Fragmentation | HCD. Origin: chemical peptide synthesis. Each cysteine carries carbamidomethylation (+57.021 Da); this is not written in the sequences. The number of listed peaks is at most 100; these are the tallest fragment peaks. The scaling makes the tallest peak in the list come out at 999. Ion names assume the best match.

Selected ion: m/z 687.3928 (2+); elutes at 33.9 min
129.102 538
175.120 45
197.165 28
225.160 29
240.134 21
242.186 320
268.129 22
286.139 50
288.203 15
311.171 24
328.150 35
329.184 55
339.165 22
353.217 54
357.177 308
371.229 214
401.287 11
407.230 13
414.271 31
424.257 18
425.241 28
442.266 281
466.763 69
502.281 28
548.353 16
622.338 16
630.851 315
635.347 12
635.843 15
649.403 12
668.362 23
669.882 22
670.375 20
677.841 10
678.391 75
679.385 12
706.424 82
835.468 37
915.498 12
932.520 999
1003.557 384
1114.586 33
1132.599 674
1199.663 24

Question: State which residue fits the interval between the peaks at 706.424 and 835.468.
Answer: Taking the difference yields 129.044, in agreement with glutamate (E), residue mass 129.043.

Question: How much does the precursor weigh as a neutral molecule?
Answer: The expression (m/z − 1.00728) × 2 evaluates to 1372.771 Da.

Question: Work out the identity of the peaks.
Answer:
175.12	y1 +R
288.20	y2 +I
401.29	y3 +L
548.35	y4 +F
649.40	y5 +T
706.42	y6 +G
835.47	y7 +E
932.52	y8 +P
466.76	y8^2
1003.56	y9 +A
502.28	y9^2
1132.60	y10 +E
630.85	y11^2 +K
242.19	b2 +LK
371.23	b3 +E
442.27	b4 +A
668.36	b6 +PE
1199.66	b11
915.50	y8-17
1114.59	y10-18
622.34	y11-17^2
225.16	b2-17
353.22	b3-18
424.26	b4-18
425.24	b4-17
414.27	a4
678.39	prec-18^2
311.17	int KEA-18
329.18	int KEA

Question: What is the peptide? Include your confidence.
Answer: LKEAPEGTFLIR [high, 99%]

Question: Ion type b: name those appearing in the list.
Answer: b2, b3, b4, b6 and b11.